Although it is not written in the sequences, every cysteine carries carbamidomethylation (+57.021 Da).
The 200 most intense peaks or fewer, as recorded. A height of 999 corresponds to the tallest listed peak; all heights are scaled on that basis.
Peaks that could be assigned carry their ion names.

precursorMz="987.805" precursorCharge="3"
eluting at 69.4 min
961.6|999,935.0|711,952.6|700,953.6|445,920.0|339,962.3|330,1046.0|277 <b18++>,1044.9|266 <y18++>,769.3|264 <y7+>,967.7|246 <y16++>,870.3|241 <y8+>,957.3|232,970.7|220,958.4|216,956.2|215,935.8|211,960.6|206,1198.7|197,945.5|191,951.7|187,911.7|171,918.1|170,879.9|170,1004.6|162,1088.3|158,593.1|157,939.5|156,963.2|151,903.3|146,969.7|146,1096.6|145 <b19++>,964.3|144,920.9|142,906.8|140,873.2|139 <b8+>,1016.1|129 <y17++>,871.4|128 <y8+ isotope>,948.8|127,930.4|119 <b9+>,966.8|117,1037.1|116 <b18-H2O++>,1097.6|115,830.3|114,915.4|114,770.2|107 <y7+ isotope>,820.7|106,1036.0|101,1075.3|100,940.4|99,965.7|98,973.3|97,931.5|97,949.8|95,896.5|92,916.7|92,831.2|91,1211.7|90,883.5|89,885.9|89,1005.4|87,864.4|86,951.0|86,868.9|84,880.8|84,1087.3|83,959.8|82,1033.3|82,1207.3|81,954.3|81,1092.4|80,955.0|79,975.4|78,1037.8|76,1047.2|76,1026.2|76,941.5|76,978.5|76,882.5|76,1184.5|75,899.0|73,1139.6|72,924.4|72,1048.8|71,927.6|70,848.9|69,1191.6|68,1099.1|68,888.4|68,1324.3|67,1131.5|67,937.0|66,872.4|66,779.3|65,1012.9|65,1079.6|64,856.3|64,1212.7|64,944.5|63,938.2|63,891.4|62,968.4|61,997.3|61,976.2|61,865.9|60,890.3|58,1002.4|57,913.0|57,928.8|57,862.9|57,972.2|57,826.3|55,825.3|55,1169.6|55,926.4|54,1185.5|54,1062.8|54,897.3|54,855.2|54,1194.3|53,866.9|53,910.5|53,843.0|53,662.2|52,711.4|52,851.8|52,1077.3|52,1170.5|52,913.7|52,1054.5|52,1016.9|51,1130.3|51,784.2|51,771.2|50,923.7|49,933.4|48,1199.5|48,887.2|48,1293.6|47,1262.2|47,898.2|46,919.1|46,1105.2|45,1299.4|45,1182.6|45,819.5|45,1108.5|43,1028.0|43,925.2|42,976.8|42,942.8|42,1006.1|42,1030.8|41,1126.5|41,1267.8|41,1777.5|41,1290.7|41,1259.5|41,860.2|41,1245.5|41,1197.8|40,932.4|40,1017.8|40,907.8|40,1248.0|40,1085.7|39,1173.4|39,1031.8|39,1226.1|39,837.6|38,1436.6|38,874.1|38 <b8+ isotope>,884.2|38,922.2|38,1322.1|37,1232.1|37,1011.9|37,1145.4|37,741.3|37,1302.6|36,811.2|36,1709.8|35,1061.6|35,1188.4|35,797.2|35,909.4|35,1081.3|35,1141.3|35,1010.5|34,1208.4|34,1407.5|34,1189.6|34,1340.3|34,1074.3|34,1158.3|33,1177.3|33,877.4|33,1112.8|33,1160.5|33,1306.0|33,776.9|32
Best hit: ATFM(ox)VGSYGPRPEEYEFLTPVEEAPK as its M+1 isotope
Match confidence: doubtful, 30%

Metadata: Digest: trypsin. The method of fragmentation was CID. Fragment tolerance: 0.5 m/z.